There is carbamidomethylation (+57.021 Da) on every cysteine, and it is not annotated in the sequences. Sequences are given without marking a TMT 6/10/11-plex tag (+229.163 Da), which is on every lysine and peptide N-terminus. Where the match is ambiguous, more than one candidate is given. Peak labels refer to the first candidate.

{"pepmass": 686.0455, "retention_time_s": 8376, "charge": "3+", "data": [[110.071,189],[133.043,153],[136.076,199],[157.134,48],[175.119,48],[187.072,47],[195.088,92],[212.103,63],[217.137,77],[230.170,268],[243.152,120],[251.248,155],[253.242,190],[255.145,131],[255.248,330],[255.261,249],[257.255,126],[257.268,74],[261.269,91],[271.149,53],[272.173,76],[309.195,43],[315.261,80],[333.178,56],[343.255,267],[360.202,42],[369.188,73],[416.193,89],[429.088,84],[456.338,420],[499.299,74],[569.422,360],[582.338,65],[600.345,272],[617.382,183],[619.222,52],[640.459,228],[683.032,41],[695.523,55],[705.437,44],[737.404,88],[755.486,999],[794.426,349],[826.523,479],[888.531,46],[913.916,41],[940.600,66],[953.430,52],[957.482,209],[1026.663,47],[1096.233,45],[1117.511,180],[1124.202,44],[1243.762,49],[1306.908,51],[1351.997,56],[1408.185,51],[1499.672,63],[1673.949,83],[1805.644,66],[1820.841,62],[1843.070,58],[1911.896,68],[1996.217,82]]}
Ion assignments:
| m/z | ion |
|---|---|
| 175.119 | y1 |
| 272.173 | y2 |
| 499.299 | y4 |
| 600.345 | y5 |
| 737.404 | y6 |
| 794.426 | y7 |
| 957.482 | y8 |
| 1117.511 | y9 |
| 343.255 | b1 |
| 456.338 | b2 |
| 569.422 | b3 |
| 640.459 | b4 |
| 755.486 | b5 |
| 826.523 | b6 |
| 255.145 | y2-17 |
| 369.188 | y3-17 |
| 582.338 | y5-18 |
| 360.202 | y6-18^2+ |
| 315.261 | a1 |
| 187.072 | AD internal |
| 195.088 | GH internal |
| 212.103 | NP internal |
| 110.071 | imm. H |
| 133.043 | imm. C(cam) |
| 136.076 | imm. Y |
| 230.170 | tag ion |
Interpretation: LILADALCYGHTLNPR
ID confidence: confident, 99%
Mods: only the fixed ones
Intensity explained: 63%
Species: Cyprinodon variegatus
Order not shown by the fragments: L13-N14

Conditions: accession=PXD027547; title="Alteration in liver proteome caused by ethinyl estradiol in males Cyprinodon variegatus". Material from Cyprinodon variegatus was analysed. Proteins were proteolysed with trypsin. The data come from LTQ Orbitrap Elite.